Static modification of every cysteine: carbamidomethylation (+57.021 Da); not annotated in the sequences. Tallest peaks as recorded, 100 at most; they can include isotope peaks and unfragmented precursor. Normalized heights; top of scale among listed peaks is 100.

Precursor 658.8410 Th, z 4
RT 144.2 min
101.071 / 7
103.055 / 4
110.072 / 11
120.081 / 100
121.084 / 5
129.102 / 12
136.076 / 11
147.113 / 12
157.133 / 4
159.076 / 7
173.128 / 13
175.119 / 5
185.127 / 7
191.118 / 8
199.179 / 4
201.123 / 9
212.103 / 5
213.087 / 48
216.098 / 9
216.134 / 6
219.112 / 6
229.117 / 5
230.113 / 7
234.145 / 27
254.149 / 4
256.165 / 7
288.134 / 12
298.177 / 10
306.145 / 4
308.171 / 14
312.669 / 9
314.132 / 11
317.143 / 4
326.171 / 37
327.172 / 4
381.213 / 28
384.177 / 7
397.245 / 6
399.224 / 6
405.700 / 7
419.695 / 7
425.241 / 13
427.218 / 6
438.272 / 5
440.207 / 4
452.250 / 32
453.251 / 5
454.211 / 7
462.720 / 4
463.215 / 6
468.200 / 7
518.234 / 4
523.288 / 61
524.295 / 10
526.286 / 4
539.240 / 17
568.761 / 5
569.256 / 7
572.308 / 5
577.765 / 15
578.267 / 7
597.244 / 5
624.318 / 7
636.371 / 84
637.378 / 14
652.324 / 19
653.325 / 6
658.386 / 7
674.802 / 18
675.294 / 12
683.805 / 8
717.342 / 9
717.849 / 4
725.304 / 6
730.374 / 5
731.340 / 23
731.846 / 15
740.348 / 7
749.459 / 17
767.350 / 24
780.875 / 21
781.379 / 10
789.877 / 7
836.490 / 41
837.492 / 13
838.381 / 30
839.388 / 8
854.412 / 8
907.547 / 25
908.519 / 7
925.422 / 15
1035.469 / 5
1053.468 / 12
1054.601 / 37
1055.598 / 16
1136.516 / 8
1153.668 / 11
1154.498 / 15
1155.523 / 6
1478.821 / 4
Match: GIHCAIDASQTPDIVFASILAAFSK, probability 99%
Molecular formula: C118H186N30O36S
Calculated mass: 2631.3367 Da
Explained intensity: 87%
Bond coverage: 20 of 24
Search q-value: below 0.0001
Taxon: Mus musculus
Neutral mass: 2631.335 Da
Order taken from the database: G1-H3, P12-D13, F16-A17
Peaks accounted for: 147.113 = y1 | 234.145 = y2 | 381.213 = y3 | 452.250 = y4 | 523.288 = y5 | 636.371 = y6 | 749.459 = y7 | 836.490 = y8 | 1054.601 = y10 | 1153.668 = y11 | 1478.821 = y14 | 308.171 = b3 | 468.200 = b4 | 539.240 = b5 | 652.324 = b6 | 767.350 = b7 | 384.177 = b7^2 | 838.381 = b8 | 419.695 = b8^2 | 925.422 = b9 | 463.215 = b9^2 | 1053.468 = b10 | 577.765 = b11^2 | 683.805 = b13^2 | 740.348 = b14^2 | 789.877 = b15^2 | 129.102 = y1-18 | 216.134 = y2-18 | 454.211 = b9-18^2 | 1035.469 = b10-18 | 518.234 = b10-18^2 | 1136.516 = b11-18 | 568.761 = b11-18^2 | 569.256 = b11-17^2 | 674.802 = b13-18^2 | 675.294 = b13-17^2 | 731.340 = b14-18^2 | 780.875 = b15-18^2 | 854.412 = b16-18^2 | 440.207 = a4 | 157.133 = AI-28 internal | 159.076 = AS internal | 173.128 = SI-28 internal | 185.127 = AI internal | 191.118 = FA-28 internal | 201.123 = SI internal | 212.103 = QT-18 internal | 213.087 = PD internal | 216.098 = SQ internal | 219.112 = FA internal | 229.117 = ID internal | 230.113 = QT internal | 256.165 = LAA internal | 288.134 = FAS-18 internal | 306.145 = FAS internal | 314.132 = TPD internal | 317.143 = SQT internal | 326.171 = PDI internal | 425.241 = PDIV internal | 427.218 = TPDI internal | 572.308 = PDIVF internal | 101.071 = Imm-Q | 110.072 = Imm-H | 120.081 = Imm-F | 121.084 = Imm-F iso1 | 327.172 = PDI internal iso1 | 453.251 = y4 iso1 | 524.295 = y5 iso1 | 578.267 = b11^2 iso1 | 637.378 = y6 iso1 | 653.325 = b6 iso1 | 731.846 = b14-18^2 iso1 | 781.379 = b15-18^2 iso1 | 837.492 = y8 iso1 | 839.388 = b8 iso1 | 1055.598 = y10 iso1

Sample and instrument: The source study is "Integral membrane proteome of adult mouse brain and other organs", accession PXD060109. The sample derives from Mus musculus. Conditions of this sample: genotype: wild type; material: kidney; extract: integral membrane fraction (carbonate-extracted); time: adult. Proteins were proteolysed with trypsin.